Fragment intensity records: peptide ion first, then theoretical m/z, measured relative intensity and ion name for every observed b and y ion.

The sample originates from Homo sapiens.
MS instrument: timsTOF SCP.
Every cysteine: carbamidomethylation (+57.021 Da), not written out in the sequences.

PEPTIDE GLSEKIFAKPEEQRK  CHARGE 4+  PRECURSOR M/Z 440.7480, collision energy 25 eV
258.145 78 b3
303.214 83 y2
345.182 35 y5^2
393.709 100 y6^2
431.272 22 y3
515.282 53 b5
560.315 98 y4
566.809 11 y9^2
623.351 80 y10^2
687.399 84 y11^2
689.358 61 y5
775.435 20 b7
786.410 84 y6

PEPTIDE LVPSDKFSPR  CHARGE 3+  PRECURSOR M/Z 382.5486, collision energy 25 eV
272.172 66 y2
359.204 53 y3
467.243 88 y8^2
506.272 69 y4
516.777 100 y9^2
634.367 77 y5
749.394 52 y6
836.426 79 y7

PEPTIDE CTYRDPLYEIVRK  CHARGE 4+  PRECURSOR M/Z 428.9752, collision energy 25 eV
402.282 64 y3
515.366 17 y4
644.409 91 y5
696.277 77 b5
807.472 100 y6